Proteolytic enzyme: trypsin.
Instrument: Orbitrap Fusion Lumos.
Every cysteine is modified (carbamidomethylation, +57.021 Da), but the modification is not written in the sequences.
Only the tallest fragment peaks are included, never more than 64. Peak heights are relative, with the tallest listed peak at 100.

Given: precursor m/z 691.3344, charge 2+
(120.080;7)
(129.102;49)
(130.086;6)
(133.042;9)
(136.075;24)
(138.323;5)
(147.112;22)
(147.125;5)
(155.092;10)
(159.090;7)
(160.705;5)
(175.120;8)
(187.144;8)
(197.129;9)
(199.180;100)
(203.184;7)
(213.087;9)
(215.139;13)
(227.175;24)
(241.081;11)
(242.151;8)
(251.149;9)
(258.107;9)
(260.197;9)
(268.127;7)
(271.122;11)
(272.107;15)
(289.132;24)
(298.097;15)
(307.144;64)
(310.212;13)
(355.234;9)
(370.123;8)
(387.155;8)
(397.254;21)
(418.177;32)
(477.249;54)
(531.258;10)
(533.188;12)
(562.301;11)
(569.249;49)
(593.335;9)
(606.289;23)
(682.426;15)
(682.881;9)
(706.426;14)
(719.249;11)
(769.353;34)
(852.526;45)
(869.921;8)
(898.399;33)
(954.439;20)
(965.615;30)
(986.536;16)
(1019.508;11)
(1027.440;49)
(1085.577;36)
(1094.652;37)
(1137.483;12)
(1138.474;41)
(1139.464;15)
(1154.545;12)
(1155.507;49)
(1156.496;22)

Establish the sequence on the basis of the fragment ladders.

At charge 2+, a precursor m/z of 691.3344 gives a neutral mass of 1380.654 Da.

y-ion series, C-terminus onward, starting at 19.018 (water plus a proton):
y1 147.112: +128.094 = K
y2 307.144: +160.032 = C(+57.02)
y4 477.249: +170.105 = a gap (could be A + V, or G + L/I, in either order)
y5 606.289: +129.040 = E
y6 769.353: +163.064 = Y
y7 898.399: +129.046 = E
y8 1027.440: +129.041 = E
y9 1155.507: +128.067 = Q
Delta (MH+ - last y): 226.15 = tentatively L/I + L/I

Here is the b series, read from the N-terminus and starting from a proton (1.007):
b2 227.175: +226.168 = tentatively L/I + L/I
b3 355.234: +128.059 = Q

These singly charged ions give only part of the sequence: [226.168 Da]QEEYE[170.105 Da]CK.

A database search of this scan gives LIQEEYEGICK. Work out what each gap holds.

226.168 Da is LI, whose residues add up to 226.168.
170.105 Da is GI, whose residues add up to 170.106.
The peptide's calculated mass is 1380.660 Da.

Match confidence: confident, 99%
Identified fragments: 147.112 (y(1)) | 307.144 (y(2)) | 477.249 (y(4)) | 606.289 (y(5)) | 769.353 (y(6)) | 898.399 (y(7)) | 1027.440 (y(8)) | 1155.507 (y(9)) | 227.175 (b(2)) | 355.234 (b(3)) | 129.102 (y(1)-H2O) | 130.086 (y(1)-NH3) | 1137.483 (y(9)-H2O) | 1138.474 (y(9)-NH3) | 569.249 (y(9)-H2O²⁺) | 199.180 (a(2)) | 242.151 (int. IQ) | 258.107 (int. QE) | 133.042 (C(cam) immonium) | 136.075 (Y immonium)
Probable co-eluting peptide: CKELGITALHIK (2+), giving 260.197 (y(2)) | 289.132 (b(2)) | 397.254 (y(3)) | 418.177 (b(3)) | 531.258 (b(4)) | 682.426 (y(6)) | 852.526 (y(8)) | 965.615 (y(9)) | 986.536 (b(9)) | 1094.652 (y(10))